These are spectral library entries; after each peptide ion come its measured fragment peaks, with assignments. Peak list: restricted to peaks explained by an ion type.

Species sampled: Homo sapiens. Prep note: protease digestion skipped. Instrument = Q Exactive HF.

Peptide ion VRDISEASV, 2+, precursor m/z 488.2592
72.082 100 imm(V)
84.045 7 imm(E-18)
86.097 35 imm(L/I)
88.040 4 imm(D)
102.056 13 imm(E)
118.087 66 y1
131.082 4 int. AS-28
159.077 13 int. AS
187.108 9 y2-18
199.072 4 int. SE-18
201.124 5 int. IS
205.119 72 y2
217.082 5 int. SE
239.151 5 b2-17
256.177 3 b2
258.145 6 y3-18
288.120 3 int. SEA
371.203 5 b3
484.288 9 b4
543.328 4 a5
553.312 5 b5-18
571.321 9 b5
672.367 9 a6
700.363 61 b6
743.404 19 a7
771.401 52 b7
840.421 14 b8-18
858.435 18 b8
Match confidence: confident

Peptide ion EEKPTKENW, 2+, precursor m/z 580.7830
84.045 10 imm(E-18)
84.081 24 imm(K-17)
102.056 5 a1
159.092 15 imm(W)
205.098 10 y1
231.098 7 a2
241.082 10 b2-18
327.203 7 int. KPT
369.178 4 b3-18
443.227 5 y7-17^2+
456.246 6 int. EKPT
470.230 5 b8-17^2+
570.290 8 int. PTKEN
576.279 6 y4
677.330 4 y5
756.367 6 y6-18
757.352 14 y6-17
774.380 100 y6
824.414 7 b7-18
902.474 31 y7
938.457 6 b8-18
956.469 22 b8
Match confidence: confident

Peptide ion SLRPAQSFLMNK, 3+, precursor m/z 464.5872
101.071 29 imm(Q)
104.053 13 imm(M)
120.081 100 imm(F)
129.102 43 y1-18
130.086 8 y1-17
147.113 13 y1
169.097 8 int. PA
173.129 83 a2
201.124 16 b2
207.113 21 int. SF-28
235.108 14 int. SF
244.130 17 y2-17
261.156 58 y2
348.192 18 int. SFL
357.224 40 b3
375.170 10 y3-17
392.196 55 y3
453.255 9 int. RPAQ
497.320 23 a5
505.280 58 y4
525.315 74 b5
625.377 9 a6
652.347 18 y5
653.375 40 b6
722.394 14 b7-18
739.379 28 y6
740.399 32 b7
887.474 13 b8
Match confidence: confident

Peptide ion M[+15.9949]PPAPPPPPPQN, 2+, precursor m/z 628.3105
133.061 3 y1
181.098 2 b2-64
217.101 2 a2
226.120 8 int. PQ
244.094 2 y2-17
323.172 6 int. PPQ
341.145 6 y3-17
358.173 18 y3
385.191 3 a4
413.186 11 b4
420.226 5 int. PPPQ
438.200 7 y4-17
455.226 34 y4
510.240 12 b5
535.252 2 y5-17
543.294 6 b6-64
552.279 18 y5
607.292 69 b6
640.345 9 b7-64
649.333 17 y6
676.350 3 a7
704.347 100 b7
737.401 11 b8-64
746.385 2 y7
773.405 4 a8
801.400 42 b8
834.454 3 b9-64
843.438 4 y8
898.447 9 b9
Match confidence: confident